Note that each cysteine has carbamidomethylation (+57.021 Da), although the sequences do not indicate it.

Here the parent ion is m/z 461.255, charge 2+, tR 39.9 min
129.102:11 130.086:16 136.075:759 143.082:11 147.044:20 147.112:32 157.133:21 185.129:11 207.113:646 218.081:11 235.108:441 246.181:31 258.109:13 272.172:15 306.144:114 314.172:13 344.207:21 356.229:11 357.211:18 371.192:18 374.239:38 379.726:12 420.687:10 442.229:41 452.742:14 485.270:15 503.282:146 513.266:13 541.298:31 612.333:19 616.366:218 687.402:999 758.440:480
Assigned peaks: 147.11 [y1] | 246.18 [y2] | 374.24 [y3] | 503.28 [y4] | 616.37 [y5] | 687.40 [y6] | 344.21 [y6^2] | 758.44 [y7] | 379.73 [y7^2] | 235.11 [b2] | 306.14 [b3] | 129.10 [y1-H2O] | 130.09 [y1-NH3] | 356.23 [y3-H2O] | 357.21 [y3-NH3] | 485.27 [y4-H2O] | 207.11 [a2] | 452.74 [precursor-NH3^2] | 143.08 [int(AA)] | 157.13 [int(AL-CO)] | 185.13 [int(AL)] | 258.11 [int(EQ)] | 314.17 [int(ALE)] | 371.19 [int(LEQ)] | 442.23 [int(ALEQ)] | 136.08 [Imm-Y]
Call: YAALEQVK
Certainty: confident
Not ruled out: none
Molecular formula: C42H68N10O13
Theoretical neutral mass: 920.4967 Da
Share of listed intensity explained: 97%

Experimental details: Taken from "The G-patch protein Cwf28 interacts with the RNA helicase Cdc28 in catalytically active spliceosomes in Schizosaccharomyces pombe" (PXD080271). In terms of species, the sample is from Schizosaccharomyces pombe. Recorded for this sample: strain: h- cwf28-TAP::KanMX4; genotype: Cwf28 C-terminally TAP-tagged; material: tandem affinity purification eluate from cells; treatment: bait: Cwf28-TAP; medium: YE + 5S, 32 °C; extract: tandem affinity purification, tryptic digest. Cleavage enzyme: trypsin. The instrument in this experiment was LTQ Orbitrap Elite; ions were fragmented by HCD.